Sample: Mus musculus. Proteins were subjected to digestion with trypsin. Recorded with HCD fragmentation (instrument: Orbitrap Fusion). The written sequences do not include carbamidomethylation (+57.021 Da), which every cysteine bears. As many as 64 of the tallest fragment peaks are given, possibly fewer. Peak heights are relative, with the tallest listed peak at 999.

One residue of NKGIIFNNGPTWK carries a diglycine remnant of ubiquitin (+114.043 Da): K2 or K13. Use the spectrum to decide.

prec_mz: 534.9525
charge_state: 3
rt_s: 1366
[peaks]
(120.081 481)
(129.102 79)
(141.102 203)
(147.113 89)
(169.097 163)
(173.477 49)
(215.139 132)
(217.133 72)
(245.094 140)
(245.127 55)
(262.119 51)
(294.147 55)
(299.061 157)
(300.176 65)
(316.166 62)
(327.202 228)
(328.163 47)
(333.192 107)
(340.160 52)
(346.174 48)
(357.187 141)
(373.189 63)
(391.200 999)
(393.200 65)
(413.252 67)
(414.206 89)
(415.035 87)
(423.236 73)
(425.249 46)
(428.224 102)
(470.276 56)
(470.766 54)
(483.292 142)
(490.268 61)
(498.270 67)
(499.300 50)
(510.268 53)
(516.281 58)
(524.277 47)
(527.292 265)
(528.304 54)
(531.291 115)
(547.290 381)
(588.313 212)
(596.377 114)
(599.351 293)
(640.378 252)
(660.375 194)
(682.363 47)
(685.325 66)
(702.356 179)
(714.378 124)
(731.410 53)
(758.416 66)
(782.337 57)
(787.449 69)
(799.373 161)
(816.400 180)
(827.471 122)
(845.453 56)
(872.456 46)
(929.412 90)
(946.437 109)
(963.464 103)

Answer: K2 (NK(+114.04)GIIFNNGPTWK). Modification at K2 explains b4 at 527.292, y5 at 588.313 and b5 at 640.378; modification at K13 does not.

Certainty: almost certain
Interpreted peaks: 147.113 (y1); 333.192 (y2); 531.291 (y4); 588.313 (y5); 702.356 (y6); 816.400 (y7); 963.464 (y8); 357.187 (b2); 414.206 (b3); 527.292 (b4); 640.378 (b5); 787.449 (b6); 129.102 (y1-H2O); 316.166 (y2-NH3); 685.325 (y6-NH3); 799.373 (y7-NH3); 946.437 (y8-NH3); 340.160 (b2-NH3); 510.268 (b4-NH3); 499.300 (a4); 413.252 (K(+114.04)GI internal); 120.081 (imm F)